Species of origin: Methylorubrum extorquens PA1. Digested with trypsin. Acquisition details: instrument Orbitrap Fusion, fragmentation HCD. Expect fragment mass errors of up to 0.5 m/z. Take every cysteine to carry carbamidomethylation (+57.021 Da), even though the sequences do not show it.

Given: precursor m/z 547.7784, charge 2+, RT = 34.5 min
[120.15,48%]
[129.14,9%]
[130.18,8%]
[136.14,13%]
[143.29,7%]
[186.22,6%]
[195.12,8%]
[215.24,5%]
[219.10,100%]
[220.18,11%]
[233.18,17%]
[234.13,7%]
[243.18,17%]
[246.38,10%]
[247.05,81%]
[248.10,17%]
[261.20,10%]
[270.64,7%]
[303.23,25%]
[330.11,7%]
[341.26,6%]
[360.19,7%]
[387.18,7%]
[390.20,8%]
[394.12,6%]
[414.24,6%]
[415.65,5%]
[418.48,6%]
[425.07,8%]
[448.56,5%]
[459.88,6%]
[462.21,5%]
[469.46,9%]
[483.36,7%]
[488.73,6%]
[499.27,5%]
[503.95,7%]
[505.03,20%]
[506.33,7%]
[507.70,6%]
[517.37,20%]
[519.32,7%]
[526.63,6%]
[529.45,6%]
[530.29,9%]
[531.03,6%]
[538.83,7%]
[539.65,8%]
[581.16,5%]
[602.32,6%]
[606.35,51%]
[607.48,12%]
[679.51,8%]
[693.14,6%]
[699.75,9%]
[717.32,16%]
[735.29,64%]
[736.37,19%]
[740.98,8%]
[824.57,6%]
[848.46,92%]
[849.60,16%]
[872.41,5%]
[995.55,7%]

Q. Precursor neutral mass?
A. It comes to 1093.542 Da, via (m/z − 1.00728) × 2.

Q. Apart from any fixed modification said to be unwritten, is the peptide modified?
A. Nope.

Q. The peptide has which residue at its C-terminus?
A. Arginine, R.

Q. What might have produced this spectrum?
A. VFIETSDGAR, 99%

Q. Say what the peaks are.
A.
120.15: immonium F
219.10: a2+
246.38: y2+
247.05: b2+
303.23: y3+
360.19: b3+
538.83: p-H2O++
539.65: p-NH3++
606.35: y6+
607.48: y6+ isotope
717.32: y7-H2O+
735.29: y7+
736.37: y7+ isotope
848.46: y8+
849.60: y8+ isotope
995.55: y9+

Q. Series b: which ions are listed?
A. b2 and b3.

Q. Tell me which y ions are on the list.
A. y2, y3, y6, y7, y8 and y9.

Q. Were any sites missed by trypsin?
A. Missed cleavages: none.

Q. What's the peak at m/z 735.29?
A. The ion at m/z 735.29 is y7+, corresponding to the last 7 residues (ETSDGAR), charge 1+.